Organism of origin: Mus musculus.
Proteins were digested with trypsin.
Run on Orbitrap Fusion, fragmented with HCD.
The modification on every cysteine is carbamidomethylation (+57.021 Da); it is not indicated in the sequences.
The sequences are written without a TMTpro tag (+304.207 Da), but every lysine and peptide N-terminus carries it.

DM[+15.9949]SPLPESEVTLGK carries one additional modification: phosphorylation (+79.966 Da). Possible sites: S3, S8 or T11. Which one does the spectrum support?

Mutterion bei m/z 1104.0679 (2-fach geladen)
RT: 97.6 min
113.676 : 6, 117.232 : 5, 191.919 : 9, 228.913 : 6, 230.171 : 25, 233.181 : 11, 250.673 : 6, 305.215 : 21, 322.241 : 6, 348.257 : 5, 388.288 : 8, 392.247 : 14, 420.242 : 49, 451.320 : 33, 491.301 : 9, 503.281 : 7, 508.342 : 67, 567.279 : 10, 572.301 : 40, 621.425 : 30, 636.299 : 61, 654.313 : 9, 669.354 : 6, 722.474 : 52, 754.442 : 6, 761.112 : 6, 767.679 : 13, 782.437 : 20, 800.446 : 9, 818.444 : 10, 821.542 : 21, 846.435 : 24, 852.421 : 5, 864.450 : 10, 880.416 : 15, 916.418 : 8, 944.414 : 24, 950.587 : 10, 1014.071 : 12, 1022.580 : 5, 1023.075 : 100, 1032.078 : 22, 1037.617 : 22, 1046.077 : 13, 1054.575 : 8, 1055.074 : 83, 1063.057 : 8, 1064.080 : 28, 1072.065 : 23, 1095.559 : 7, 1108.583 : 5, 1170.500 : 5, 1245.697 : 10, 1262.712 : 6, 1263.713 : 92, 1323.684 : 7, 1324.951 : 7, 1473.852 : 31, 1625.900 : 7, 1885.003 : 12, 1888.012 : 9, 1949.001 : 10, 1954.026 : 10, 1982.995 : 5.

It is S3, and not S8, that fits b5 at 944.414, y9 at 1263.713 and y11 at 1473.852. S3 accounts for y4 at 722.474, y9 at 1263.713 and y11 at 1473.852, which T11 cannot do. Modified at S3: DM[+15.9949]S[+79.9663]PLPESEVTLGK.

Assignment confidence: secure
Identified fragments: [(451.32, "y1"), (508.34, "y2"), (621.43, "y3"), (722.47, "y4"), (821.54, "y5"), (950.59, "y6"), (1037.62, "y7"), (1263.71, "y9"), (1473.85, "y11"), (420.24, "b1"), (567.28, "b2"), (944.41, "b5"), (1170.50, "b7"), (1245.70, "y9-18"), (503.28, "b2-64"), (636.30, "b3-98"), (846.44, "b5-98"), (880.42, "b5-64"), (392.25, "a1"), (916.42, "a5"), (1055.07, "p-98^2+"), (1072.07, "p-64^2+"), (1095.56, "p-17^2+"), (305.22, "intact tag")]